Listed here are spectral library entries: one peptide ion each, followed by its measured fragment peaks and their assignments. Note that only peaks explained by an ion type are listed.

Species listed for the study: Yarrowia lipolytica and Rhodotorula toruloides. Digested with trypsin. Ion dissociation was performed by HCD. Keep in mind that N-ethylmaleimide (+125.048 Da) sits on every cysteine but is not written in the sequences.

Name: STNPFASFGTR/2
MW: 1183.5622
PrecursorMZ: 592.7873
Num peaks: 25
120.079 4 immonium F
161.091 5 a2
171.075 11 b2-H2O
175.117 3 y1
189.086 9 b2
216.097 2 int. TN
217.132 4 int. PF-CO
245.127 3 int. PF
285.118 5 b3-H2O
303.130 2 b3
316.162 3 y3-NH3
333.187 5 y3
382.171 5 b4-H2O
441.726 37 y8++
480.255 5 y4
489.742 5 y9-H2O++
490.236 4 y9-NH3++
498.747 9 y9++
567.288 21 y5
584.273 4 p-NH3++
638.324 22 y6
785.393 18 y7
864.429 2 y8-H2O
882.444 100 y8
996.485 14 y9
ID confidence: firm, 99%

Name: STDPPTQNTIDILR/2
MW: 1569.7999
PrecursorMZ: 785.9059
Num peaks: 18
171.075 2 b2-H2O
175.118 2 y1
286.103 2 b3-H2O
401.163 2 b4
401.285 4 y3
516.316 2 y4
585.826 5 y10++
625.348 5 y11-H2O++
625.838 3 y11-NH3++
634.353 100 y11++
682.854 1 y12-H2O++
691.864 4 y12++
730.447 2 y6
844.486 5 y7
972.553 3 y8
1073.591 4 y9
1170.643 17 y10
1267.698 8 y11
ID confidence: firm, 99%

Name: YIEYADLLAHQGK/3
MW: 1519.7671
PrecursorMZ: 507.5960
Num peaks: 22
110.070 24 immonium H
129.101 16 y1-H2O
136.075 100 immonium Y
147.112 13 y1
204.133 16 y2
243.134 12 int. IE
249.159 97 a2
265.117 26 int. EY-CO
277.154 25 b2
293.113 15 int. EY
332.193 11 y3
441.242 13 y8++
476.765 11 y9++
540.288 39 y5
558.293 31 y10++
613.811 60 y11-H2O++
622.817 73 y11++
653.374 26 y6
679.349 15 y12++
766.447 18 y7
881.484 27 y8
952.514 22 y9
ID confidence: firm, 99%